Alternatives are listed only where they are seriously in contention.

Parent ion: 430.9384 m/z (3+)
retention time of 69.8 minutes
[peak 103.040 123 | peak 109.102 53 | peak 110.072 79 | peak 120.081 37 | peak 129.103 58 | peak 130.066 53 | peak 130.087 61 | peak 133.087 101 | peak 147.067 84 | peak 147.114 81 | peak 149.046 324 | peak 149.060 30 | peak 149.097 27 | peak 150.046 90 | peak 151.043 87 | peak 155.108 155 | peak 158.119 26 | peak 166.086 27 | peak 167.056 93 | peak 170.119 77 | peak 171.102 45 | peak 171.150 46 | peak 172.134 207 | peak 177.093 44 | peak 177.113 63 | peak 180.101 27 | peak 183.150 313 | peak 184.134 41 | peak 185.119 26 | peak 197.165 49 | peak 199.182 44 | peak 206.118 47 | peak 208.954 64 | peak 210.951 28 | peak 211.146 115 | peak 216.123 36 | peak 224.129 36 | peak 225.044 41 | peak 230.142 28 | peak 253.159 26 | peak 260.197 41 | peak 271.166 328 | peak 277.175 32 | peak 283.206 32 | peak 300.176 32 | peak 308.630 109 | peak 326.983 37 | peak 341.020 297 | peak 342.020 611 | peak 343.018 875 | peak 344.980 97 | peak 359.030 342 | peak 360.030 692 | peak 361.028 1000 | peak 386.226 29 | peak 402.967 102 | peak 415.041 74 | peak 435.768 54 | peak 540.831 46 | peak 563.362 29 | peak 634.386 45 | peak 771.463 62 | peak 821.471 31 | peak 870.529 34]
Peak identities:
imm. H	110.072
imm. F	120.081
y1-H2O	129.103
y1-NH3	130.087
y1	147.114
a2	183.150
b2	211.146
y2	260.197
y7(2+)	386.226
y8(2+)	435.768
y10(2+)	540.831
y5	563.362
y6	634.386
y7	771.463
y8	870.529
Proposed sequence: PLPLVHAFGVLK, 85%
PTMs: none; Molecular formula: C64H103N15O13; Calculated mass: 1289.7860 Da; Error: +5.7 ppm; Backbone bonds with an ion: 7 of 11; Measured neutral mass: 1289.793 Da; Cleavage: one end was not made by the enzyme; Stretches of unproven order: P1-L2, P3-L4, F8-V10

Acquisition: The sample derives from Saccharomyces cerevisiae. Conditions of this sample: material: mitochondria; genotype: fmp40 deletion; method: Orbitrap Exploris 480, DDA positive mode. Proteins were subjected to digestion with trypsin. Acquired with HCD fragmentation.